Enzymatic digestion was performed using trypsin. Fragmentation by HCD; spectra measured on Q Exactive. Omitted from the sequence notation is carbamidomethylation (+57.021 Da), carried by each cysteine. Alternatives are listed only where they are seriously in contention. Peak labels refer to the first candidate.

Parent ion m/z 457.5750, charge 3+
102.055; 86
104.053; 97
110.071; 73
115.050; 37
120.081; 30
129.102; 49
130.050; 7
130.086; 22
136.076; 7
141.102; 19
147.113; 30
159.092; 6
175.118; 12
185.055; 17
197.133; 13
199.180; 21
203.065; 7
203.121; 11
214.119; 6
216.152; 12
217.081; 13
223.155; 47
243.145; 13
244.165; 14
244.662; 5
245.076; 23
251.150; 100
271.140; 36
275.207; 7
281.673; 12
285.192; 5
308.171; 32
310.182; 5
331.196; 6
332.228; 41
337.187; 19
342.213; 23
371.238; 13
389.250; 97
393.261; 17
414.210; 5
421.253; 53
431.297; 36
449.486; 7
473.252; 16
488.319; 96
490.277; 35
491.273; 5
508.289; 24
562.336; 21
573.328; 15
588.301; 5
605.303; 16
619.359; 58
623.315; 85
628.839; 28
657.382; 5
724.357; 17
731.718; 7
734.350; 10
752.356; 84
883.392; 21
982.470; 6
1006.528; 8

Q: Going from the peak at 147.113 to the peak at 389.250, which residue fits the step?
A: Taking the difference yields 242.137, in agreement with lysine (K) with a diglycine remnant of ubiquitin, residue mass 242.138.

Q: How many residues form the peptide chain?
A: 11 residues in total.

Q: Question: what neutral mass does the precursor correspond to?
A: A neutral mass of 1369.703 Da follows from (m/z − 1.00728) × 3.

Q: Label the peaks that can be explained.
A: y1 +K (147.113), y2 +K[+114.0429] (389.250), y3 +V (488.319), y3²⁺ (244.662), y4 +M (619.359), y4²⁺ (310.182), b2 +HL (251.150), b3 +G (308.171), b4 +L (421.253), b5 +S (508.289), b6 +D (623.315), b7 +E (752.356), b8 +M (883.392), b9 +V (982.470), y1-H2O (129.102), y1-NH3 (130.086), y2-H2O (371.238), b5-H2O (490.277), b6-H2O (605.303), b7-H2O (734.350), a2 (223.155), a4 (393.261), a7 (724.357), SD-H2O internal (185.055), SD internal (203.065), DE-CO internal (217.081), DE internal (245.076), VK[+114.0429] internal (342.213), MVK[+114.0429] internal (473.252), imm E (102.055), imm M (104.053), imm H (110.071)

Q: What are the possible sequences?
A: HLGLSDEMVK[+114.0429]K [0.99]

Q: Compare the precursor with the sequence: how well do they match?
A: Since the calculated m/z is 457.5747, the error works out to +0.6 ppm.

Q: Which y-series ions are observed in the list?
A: y1, y2, y3 and y4.

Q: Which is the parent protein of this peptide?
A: Molybdenum cofactor sulfurase (Mocos, Q14CH1), residues 432 to 442.

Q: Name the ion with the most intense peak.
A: That's b2 at m/z 251.150, in other words the first 2 residues (HL), charge 1+.